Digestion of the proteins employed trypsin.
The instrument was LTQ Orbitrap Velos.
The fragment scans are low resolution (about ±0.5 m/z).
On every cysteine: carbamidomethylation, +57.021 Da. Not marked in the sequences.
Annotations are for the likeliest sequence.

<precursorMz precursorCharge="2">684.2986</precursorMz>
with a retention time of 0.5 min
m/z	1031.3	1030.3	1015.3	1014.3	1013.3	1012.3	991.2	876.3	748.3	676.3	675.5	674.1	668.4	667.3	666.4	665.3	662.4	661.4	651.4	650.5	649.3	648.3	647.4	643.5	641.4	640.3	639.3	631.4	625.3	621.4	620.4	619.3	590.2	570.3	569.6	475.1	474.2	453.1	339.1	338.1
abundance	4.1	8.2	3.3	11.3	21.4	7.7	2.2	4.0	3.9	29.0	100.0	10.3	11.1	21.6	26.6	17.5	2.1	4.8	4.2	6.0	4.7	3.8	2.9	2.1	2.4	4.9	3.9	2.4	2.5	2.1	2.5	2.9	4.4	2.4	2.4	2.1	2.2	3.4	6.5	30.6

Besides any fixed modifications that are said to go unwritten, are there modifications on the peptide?
No modification to report.

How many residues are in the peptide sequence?
The peptide has 11 residues.

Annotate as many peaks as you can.
y2	338.1
y3	453.1
b4-H2O	474.2
y4	590.2
precursor-H2O²⁺	675.5
y6	748.3
y7	876.3
b9-H2O	1012.3
b9-NH3	1013.3
b9-NH3 iso1	1014.3
b9	1030.3
b9 iso1	1031.3

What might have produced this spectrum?
QTFDQSAHDYR [0.99]

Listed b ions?
b9.

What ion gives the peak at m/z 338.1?
What appears at m/z 338.1 is y2, namely the last 2 residues (YR), charge 1+.